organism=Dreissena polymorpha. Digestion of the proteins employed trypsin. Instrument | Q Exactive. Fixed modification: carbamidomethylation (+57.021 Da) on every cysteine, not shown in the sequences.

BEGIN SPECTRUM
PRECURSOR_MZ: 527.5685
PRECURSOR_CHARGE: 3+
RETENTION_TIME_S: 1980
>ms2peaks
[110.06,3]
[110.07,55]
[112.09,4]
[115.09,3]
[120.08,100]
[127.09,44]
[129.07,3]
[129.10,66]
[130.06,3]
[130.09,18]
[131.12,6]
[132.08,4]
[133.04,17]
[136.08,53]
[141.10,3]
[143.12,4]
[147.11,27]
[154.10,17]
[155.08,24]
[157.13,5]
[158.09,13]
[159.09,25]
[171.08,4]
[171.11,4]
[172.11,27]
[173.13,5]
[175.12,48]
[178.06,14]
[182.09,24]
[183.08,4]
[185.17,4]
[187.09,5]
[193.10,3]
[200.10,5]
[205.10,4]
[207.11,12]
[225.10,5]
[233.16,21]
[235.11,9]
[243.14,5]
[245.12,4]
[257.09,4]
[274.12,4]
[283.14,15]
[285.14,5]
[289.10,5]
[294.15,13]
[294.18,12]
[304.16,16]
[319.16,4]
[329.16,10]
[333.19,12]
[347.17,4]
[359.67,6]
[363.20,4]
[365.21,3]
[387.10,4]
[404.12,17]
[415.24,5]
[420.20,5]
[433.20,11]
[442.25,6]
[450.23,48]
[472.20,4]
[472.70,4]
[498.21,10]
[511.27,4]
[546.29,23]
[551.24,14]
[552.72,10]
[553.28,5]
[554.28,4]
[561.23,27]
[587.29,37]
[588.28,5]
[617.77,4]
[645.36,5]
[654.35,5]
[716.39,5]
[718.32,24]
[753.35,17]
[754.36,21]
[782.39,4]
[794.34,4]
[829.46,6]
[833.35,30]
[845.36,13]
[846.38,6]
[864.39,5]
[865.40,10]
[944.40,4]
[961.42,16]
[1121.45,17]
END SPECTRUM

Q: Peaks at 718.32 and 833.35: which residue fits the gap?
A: The spacing of 115.03 matches aspartate (D), whose residue mass is 115.03.

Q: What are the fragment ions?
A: 110.07: imm. H | 112.09: imm. R-NH3 | 120.08: imm. F | 133.04: imm. C(cam) | 158.09: y1-NH3 | 172.11: a2 | 175.12: y1 | 182.09: b2-H2O | 183.08: b2-NH3 | 200.10: b2 | 225.10: internal HS | 245.12: y2-NH3 | 274.12: internal IC | 285.14: y5-H2O++ | 289.10: internal CQ | 294.15: y5++ | 329.16: b3-H2O | 347.17: b3 | 359.67: y6++ | 363.20: y3 | 404.12: internal CQD | 433.20: y4-NH3 | 442.25: b4-H2O | 450.23: y4 | 472.20: y8-H2O++ | 472.70: y8-NH3++ | 552.72: y9-NH3++ | 561.23: y9++ | 587.29: y5 | 617.77: y10++ | 718.32: y6 | 833.35: y7 | 845.36: b7-H2O | 944.40: y8-NH3 | 961.42: y8 | 1121.45: y9

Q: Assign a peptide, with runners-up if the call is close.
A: QAFICQDMHSTSR - 0.99

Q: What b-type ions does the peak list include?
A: b2 and b3.

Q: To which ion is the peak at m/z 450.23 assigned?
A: At m/z 450.23: y4, corresponding to the last 4 residues (STSR), charge 1+.

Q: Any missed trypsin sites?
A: Missed cleavages: none.

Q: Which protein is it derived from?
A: C-type lectin domain-containing protein (DPMN_056007, A0A9D4HSS4), residues 138 to 150.